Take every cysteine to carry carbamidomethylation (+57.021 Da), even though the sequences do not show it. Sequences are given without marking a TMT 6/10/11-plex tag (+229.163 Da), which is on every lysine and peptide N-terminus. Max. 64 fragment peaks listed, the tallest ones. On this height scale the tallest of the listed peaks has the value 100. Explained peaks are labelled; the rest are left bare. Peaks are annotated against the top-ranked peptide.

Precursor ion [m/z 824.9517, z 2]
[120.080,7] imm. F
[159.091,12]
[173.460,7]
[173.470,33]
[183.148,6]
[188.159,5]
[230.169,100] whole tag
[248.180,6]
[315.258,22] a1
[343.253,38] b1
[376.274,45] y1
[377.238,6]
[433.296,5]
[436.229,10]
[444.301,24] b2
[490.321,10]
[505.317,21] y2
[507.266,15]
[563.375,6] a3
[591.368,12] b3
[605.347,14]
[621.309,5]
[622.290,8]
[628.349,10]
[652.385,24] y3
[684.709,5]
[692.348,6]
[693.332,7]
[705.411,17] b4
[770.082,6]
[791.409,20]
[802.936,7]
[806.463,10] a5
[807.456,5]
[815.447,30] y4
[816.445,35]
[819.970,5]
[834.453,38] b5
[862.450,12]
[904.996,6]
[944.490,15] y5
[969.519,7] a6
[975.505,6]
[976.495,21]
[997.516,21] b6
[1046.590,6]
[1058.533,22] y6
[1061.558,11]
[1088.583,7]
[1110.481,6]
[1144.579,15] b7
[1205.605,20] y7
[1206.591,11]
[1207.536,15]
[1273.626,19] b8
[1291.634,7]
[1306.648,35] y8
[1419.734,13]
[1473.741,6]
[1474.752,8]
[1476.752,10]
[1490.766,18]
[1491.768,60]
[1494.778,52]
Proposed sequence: LTFNEYFEK (0.99)
Elemental formula: C73[13C]8H119N13[15N]2O21
Monoisotopic mass: 1647.8914 Da
Explained intensity: 51%
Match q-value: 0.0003
Protein match: LsmAD domain-containing protein (CTHT_0015730, G0S224)
Position in protein: 842-850
Neutral mass: 1647.889 Da
Residues the ladder does not order: none

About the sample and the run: Organism: Thermochaetoides thermophila. Recorded for this sample: strain: CGMCC 3.17990; material: mycelium; medium: CCM medium; time: 3 days growth; temperature: 30, 50 and 55 °C mixed in one TMT set; fraction: 8. Digestion was done with trypsin. MS instrument: Q Exactive Plus | fragmentation: HCD.